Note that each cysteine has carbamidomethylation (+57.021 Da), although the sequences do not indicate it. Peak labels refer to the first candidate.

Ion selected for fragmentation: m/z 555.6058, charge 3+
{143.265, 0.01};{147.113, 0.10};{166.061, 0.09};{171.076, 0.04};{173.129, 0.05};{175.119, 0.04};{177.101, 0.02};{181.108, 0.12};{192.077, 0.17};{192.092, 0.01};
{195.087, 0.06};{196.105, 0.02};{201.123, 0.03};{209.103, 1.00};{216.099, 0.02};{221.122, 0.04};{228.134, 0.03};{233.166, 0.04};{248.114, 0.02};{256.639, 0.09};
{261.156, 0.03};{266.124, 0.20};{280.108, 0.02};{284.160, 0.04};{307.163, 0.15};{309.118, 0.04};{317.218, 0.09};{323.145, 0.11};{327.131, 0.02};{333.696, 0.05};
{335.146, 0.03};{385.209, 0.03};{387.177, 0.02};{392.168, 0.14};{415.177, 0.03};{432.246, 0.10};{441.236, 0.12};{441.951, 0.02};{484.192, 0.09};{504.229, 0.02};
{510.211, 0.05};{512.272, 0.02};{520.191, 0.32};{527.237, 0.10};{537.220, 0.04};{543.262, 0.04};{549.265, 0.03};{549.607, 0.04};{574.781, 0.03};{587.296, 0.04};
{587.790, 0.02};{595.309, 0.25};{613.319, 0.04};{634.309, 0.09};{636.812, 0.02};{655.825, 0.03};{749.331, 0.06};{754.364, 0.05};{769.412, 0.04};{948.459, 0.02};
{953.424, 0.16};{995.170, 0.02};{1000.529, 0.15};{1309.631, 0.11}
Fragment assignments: 147.11 y1+; 317.22 y3+; 432.25 y4+; 634.31 y6+; 749.33 y7+; 953.42 y9+; 441.24 b3+; 221.12 b3++; 512.27 b4+; 256.64 b4++; 613.32 b5+; 307.16 b5++; 769.41 b7+; 385.21 b7++; 595.31 b5-H2O+; 549.61 precursor-H2O+++
Best match: RFHATVGFDSDN(deam)GLK
Confidence: almost certain, 99%
Elemental formula: C73H109N21O24; Monoisotopic mass: 1663.7954 Da; Error: +0.1 ppm; Share of listed intensity explained: 28%; Backbone bonds with an ion: 10 of 14; From protein: Dynein heavy chain, cytoplasmic (dhc-1, Q19020); Position in protein: 305-319; Taxon: Caenorhabditis elegans; Observed mass: 1663.796 Da

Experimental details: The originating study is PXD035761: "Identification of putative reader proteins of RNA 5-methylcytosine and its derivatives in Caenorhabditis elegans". Derived from Caenorhabditis elegans. Sample conditions: material: whole worm lysate, RNA bait pulldown; time: gravid adult; medium: NGM plates with E. coli HB101. Digestion was done with trypsin. Instrument | Q Exactive. Peaks come from MaxQuant's processed lists, in which most multiply charged fragments are given as 1+.